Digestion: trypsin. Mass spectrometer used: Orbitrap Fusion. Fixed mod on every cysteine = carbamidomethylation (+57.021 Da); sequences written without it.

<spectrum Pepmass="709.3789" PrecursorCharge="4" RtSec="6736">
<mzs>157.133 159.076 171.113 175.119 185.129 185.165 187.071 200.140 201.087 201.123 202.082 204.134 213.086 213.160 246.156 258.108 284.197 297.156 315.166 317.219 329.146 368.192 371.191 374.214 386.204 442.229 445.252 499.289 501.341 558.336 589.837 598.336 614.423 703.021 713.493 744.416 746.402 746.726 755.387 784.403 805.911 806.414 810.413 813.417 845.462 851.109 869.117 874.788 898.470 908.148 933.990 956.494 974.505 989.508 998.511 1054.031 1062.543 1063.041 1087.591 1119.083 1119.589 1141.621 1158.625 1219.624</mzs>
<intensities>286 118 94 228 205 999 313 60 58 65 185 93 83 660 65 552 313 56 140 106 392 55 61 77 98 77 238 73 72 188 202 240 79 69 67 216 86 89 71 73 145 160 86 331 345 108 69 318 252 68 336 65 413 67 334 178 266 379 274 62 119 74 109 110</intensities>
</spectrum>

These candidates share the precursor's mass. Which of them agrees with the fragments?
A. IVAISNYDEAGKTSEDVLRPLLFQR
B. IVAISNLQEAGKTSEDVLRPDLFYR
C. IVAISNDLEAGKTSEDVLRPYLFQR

Answer: B
Matched b and y ions by option: 10 for A, 19 for B and 10 for C.

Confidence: high, 99%
Matched peaks: a2 185.165, b2 213.160, y18²⁺ iso1 1063.041, y16²⁺ 933.990, y17²⁺ 998.511, y21³⁺ 813.417, y23³⁺ 874.788, b3 284.197, AI-CO internal 157.133, y18²⁺ 1062.543, y15²⁺ 898.470, y4 598.336, y1 175.119, AI internal 185.129, y9²⁺ 589.837, SN internal 202.082, y18-NH3²⁺ 1054.031, y13²⁺ iso1 806.414, y13²⁺ 805.911, ISN internal 315.166, b21²⁺ iso1 1119.589, y21²⁺ 1219.624, y22³⁺ 851.109, AISN internal 386.204, VA internal 171.113, y6 810.413, b21³⁺ 746.402, PD internal 213.086, y20³⁺ 784.403, y12²⁺ 755.387, y17-H2O²⁺ 989.508, IS internal 201.123, b21²⁺ 1119.083, LQE internal 371.191, EA internal 201.087, ISN-H2O internal 297.156
Likely also present: DAAALETWIAQAR, charge 2, m/z 708.37; its peaks: b2 187.071, y2 246.156, b3 258.108, b4 329.146, y3 374.214, b5 442.229, y4 445.252, y5 558.336, y6 744.416, y7 845.462, y8 974.505, y9 1087.591, y10 1158.625